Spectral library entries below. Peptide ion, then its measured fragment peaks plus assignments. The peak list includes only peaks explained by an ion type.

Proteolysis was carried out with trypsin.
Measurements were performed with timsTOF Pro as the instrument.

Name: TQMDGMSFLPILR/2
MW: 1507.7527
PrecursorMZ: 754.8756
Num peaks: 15
230.112 168 b_2
343.144 129 b_3-H2O
498.334 999 y_4
533.200 139 b_5
574.797 124 y_10 2+
611.417 328 y_5
664.230 226 b_6
733.257 124 b_7-H2O
758.479 262 y_6
845.517 917 y_7
1033.575 362 y_9
1034.580 376 y_9 isotope
1148.606 654 y_10
1279.640 348 y_11
1280.640 414 y_11 isotope
Confidence in the match: 99%

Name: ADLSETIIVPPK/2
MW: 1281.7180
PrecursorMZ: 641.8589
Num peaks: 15
300.153 127 b_3
341.215 999 y_3
369.171 90 b_4-H2O
387.181 100 b_4
427.286 143 internal TIIV
431.211 125 internal LSET
440.284 126 y_4
553.360 98 y_5
666.447 260 y_6
712.348 164 b_7-H2O
767.495 337 y_7
843.430 76 b_8
896.535 235 y_8
965.555 153 y_9-H2O
983.566 577 y_9
Confidence in the match: 99%